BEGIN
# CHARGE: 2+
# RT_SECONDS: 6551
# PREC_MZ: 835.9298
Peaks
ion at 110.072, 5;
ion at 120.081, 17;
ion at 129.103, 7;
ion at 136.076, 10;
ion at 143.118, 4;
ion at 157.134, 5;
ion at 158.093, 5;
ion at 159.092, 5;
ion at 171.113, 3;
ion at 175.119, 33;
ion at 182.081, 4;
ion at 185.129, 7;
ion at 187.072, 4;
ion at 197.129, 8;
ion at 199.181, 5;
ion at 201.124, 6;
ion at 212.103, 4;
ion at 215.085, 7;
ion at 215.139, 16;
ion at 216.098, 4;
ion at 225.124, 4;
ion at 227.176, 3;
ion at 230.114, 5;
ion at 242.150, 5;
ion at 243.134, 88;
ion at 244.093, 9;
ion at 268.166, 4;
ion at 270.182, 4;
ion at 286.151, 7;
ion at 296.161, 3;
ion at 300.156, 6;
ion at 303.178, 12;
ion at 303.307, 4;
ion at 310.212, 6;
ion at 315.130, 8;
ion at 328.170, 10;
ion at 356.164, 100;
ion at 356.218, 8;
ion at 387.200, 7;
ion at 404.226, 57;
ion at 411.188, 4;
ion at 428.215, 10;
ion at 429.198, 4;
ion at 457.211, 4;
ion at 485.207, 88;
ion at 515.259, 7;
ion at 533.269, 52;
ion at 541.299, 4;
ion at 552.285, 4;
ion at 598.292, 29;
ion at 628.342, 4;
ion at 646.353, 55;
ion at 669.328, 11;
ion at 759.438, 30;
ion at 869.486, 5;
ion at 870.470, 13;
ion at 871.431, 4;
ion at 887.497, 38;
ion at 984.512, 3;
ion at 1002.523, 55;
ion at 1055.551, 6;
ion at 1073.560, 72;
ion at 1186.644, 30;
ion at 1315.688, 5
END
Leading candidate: C[Pyro-carbamidomethyl]VLELADQILETQR (fair)
Neutral mass: 1669.845 Da
Fragment assignments: 157.134: internal LA-CO, 158.093: y1-NH3+, 175.119: y1+, 185.129: internal LA, 187.072: internal AD, 199.181: internal IL-CO, 212.103: internal TQ-H2O, 215.085: a2+, 215.139: internal LE-CO, 216.098: internal DQ-CO, 225.124: internal LE-H2O, 227.176: internal IL, 230.114: internal TQ, 242.150: internal QI, 243.134: internal LE, 244.093: internal DQ, 286.151: y2-NH3+, 300.156: internal LAD, 303.178: y2+, 315.130: internal ADQ, 328.170: a3+, 356.164: b3+, 356.218: internal LEL, 387.200: y3-NH3+, 404.226: y3+, 428.215: internal LADQ, 429.198: internal ELAD, 457.211: a4+, 485.207: b4+, 515.259: y4-H2O+, 533.269: y4+, 598.292: b5+, 628.342: y5-H2O+, 646.353: y5+, 669.328: b6+, 759.438: y6+, 869.486: y7-H2O+, 870.470: y7-NH3+, 887.497: y7+, 984.512: y8-H2O+, 1002.523: y8+, 1055.551: y9-H2O+, 1073.560: y9+, 1186.644: y10+, 1315.688: y11+

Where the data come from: The material is from Mus musculus. Sample conditions: strain: C57BL/6J; material: isolated lung alveolar type 2 cells; genotype: Sftpc I73T knock-in with Emc3 deletion in AT2 cells (I73T/CreERT;Emc3 flox/flox). Digestion enzyme: trypsin. Setup: Q Exactive HF, HCD.